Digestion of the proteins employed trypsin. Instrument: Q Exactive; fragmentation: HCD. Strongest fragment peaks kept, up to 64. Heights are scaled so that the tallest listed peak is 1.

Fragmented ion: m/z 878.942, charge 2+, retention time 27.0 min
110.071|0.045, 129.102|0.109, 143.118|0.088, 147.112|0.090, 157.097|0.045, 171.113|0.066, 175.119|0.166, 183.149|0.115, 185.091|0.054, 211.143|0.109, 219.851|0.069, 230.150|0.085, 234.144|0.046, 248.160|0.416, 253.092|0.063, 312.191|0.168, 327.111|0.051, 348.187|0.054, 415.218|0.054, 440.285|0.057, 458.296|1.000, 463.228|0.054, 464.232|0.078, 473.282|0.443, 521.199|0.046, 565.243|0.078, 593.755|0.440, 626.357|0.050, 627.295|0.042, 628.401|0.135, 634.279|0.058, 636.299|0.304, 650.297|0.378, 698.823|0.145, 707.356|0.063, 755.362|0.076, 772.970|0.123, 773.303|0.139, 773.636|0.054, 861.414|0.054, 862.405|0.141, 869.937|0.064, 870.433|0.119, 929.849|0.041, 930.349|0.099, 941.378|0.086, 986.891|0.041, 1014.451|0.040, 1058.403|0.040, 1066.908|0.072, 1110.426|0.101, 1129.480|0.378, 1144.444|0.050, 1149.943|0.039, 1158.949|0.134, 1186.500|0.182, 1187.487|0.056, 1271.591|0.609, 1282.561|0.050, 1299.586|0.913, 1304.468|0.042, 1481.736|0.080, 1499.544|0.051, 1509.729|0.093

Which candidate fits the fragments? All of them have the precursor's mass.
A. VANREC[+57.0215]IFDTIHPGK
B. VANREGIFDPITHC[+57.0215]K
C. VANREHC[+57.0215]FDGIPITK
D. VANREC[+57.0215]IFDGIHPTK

VANREHC[+57.0215]FDGIPITK, listed as C.

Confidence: 99%
Explained peaks: imm H (110.071); y1-H2O (129.102); a2 (143.118); y1 (147.112); b2 (171.113); IP-CO internal (183.149); IP internal (211.143); y2-H2O (230.150); y2 (248.160); PIT internal (312.191); y4-H2O (440.285); y4 (458.296); b9²⁺ (565.243); b10²⁺ (593.755); y6 (628.401); b11²⁺ (650.297); b12²⁺ (698.823); b6 (707.356); b13²⁺ (755.362); prec-H2O²⁺ (869.937); prec-NH3²⁺ (870.433); b8 (1014.451); b9 (1129.480); b10 (1186.500); a11 (1271.591); b11-NH3 (1282.561); b11 (1299.586); a13 (1481.736); b13 (1509.729)